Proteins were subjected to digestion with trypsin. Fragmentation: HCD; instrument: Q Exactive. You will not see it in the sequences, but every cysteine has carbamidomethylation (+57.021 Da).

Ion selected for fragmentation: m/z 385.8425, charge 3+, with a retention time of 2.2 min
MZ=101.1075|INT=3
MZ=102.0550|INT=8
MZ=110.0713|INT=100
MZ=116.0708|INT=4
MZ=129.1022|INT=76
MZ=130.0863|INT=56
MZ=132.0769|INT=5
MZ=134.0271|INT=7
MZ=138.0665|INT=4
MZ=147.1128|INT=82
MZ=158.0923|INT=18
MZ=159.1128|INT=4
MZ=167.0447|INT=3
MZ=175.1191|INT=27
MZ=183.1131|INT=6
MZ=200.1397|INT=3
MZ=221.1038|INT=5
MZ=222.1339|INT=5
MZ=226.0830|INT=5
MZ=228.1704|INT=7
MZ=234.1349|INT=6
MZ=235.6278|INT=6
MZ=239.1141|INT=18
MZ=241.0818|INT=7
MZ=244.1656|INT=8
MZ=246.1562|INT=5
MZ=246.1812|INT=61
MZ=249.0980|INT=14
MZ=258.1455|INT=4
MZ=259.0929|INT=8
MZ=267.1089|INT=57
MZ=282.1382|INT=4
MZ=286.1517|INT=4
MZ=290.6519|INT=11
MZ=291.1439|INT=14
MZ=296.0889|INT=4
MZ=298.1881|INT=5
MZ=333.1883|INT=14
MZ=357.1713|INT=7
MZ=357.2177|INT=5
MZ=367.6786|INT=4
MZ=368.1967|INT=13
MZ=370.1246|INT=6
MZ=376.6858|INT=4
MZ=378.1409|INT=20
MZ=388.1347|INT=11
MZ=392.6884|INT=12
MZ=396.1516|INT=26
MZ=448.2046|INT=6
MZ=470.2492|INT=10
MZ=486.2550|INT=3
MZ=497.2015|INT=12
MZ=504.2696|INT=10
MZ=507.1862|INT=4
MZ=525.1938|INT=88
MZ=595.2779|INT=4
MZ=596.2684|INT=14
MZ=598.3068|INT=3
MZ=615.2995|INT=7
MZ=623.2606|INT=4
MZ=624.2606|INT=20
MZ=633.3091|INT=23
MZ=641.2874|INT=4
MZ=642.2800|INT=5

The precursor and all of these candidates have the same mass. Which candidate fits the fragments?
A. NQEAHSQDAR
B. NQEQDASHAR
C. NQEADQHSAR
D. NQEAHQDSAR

C (NQEADQHSAR). Ion matches (b and y): 4 for A, 5 for B, 8 for C and 5 for D.

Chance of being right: 0.99
Matched peaks:
| m/z | ion |
|---|---|
| 102.06 | Imm-E |
| 110.07 | Imm-H |
| 158.09 | y(1)-NH3 |
| 175.12 | y(1) |
| 226.08 | b(2)-NH3 |
| 235.63 | y(4)++ |
| 246.16 | y(2) |
| 290.65 | y(5)-H2O++ |
| 291.14 | y(5)-NH3++ |
| 333.19 | y(3) |
| 357.17 | y(6)++ |
| 392.69 | y(7)++ |
| 448.20 | y(8)-H2O++ |
| 470.25 | y(4) |
| 598.31 | y(5) |